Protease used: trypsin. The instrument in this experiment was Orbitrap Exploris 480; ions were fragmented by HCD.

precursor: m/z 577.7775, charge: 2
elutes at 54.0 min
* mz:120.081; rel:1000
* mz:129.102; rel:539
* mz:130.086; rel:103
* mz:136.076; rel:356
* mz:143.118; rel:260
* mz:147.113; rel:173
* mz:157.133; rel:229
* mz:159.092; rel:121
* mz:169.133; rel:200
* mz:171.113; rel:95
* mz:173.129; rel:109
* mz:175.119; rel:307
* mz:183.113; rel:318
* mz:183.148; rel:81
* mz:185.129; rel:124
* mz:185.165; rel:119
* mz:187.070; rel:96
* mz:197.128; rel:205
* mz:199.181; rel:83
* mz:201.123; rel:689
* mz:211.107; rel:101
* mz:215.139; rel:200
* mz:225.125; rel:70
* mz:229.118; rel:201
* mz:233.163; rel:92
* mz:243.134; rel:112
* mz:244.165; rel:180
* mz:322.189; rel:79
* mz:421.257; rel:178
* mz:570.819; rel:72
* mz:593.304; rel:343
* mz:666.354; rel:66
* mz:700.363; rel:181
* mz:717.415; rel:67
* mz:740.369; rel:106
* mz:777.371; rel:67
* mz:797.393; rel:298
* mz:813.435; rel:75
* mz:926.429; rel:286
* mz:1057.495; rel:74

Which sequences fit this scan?
EVEGFGDVFR - near certain

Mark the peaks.
y1+ +R 175.119; y2+ +F 322.189; y3+ +V 421.257; y5+ +GD 593.304; y6+ +F 740.369; y7+ +G 797.393; y8+ +E 926.429; b2+ +EV 229.118; b2-H2O+ 211.107; a2+ 201.123; internal EG 187.070; F immonium 120.081

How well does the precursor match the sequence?
The computed m/z is 577.7775; the error is therefore +0.1 ppm.

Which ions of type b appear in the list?
b2.

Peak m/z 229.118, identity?
m/z 229.118 = b2+; the first 2 residues (EV), charge 1+.

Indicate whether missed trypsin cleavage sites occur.
Zero missed sites.